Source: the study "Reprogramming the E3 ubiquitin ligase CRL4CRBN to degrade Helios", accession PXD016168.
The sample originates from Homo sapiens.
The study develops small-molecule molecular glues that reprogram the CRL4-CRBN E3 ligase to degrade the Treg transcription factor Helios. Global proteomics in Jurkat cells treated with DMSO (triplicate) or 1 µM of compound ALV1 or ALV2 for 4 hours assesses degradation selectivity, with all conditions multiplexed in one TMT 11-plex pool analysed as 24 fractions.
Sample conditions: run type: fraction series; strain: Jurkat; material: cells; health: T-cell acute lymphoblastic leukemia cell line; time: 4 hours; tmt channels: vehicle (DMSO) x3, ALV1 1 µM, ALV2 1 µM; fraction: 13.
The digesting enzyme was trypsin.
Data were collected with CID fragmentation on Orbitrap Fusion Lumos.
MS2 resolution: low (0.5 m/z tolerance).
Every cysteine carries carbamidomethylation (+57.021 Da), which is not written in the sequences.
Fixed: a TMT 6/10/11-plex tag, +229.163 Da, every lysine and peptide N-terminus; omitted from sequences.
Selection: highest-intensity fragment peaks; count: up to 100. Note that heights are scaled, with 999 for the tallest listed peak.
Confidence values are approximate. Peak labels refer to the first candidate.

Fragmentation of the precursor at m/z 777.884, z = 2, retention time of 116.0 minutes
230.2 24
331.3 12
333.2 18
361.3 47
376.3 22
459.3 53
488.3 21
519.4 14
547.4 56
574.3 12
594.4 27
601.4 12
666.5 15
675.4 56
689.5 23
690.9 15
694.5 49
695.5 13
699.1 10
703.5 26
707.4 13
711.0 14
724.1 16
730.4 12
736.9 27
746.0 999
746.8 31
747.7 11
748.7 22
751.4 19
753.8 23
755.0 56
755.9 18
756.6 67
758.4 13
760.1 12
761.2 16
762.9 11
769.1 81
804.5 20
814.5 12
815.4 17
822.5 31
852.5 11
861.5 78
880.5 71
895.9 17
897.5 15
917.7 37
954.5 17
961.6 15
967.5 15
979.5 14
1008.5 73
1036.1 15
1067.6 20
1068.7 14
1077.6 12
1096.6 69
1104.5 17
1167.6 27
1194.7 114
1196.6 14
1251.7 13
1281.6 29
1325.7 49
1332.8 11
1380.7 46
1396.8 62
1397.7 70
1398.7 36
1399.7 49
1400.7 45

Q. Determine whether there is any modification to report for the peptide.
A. None to report.

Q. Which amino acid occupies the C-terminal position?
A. R = arginine.

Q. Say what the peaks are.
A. 459.3 (y4), 675.4 (y6 +SE), 861.5 (y8 +GE), 1008.5 (y9 +F), 1194.7 (y10 +W), 361.3 (b1 +M), 547.4 (b2 +W), 694.5 (b3 +F), 880.5 (b5 +GE), 967.5 (b6 +S), 1096.6 (b7 +E), 1167.6 (b8 +A), 1281.6 (b9 +N), 1380.7 (b10 +V), 769.1 (precursor-18^2), 695.5 (b3 M+1)

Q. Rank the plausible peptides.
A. MWFGESEANVR, probability 0.99

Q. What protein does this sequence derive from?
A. Transitional endoplasmic reticulum ATPase (VCP, P55072), residues 550 to 560.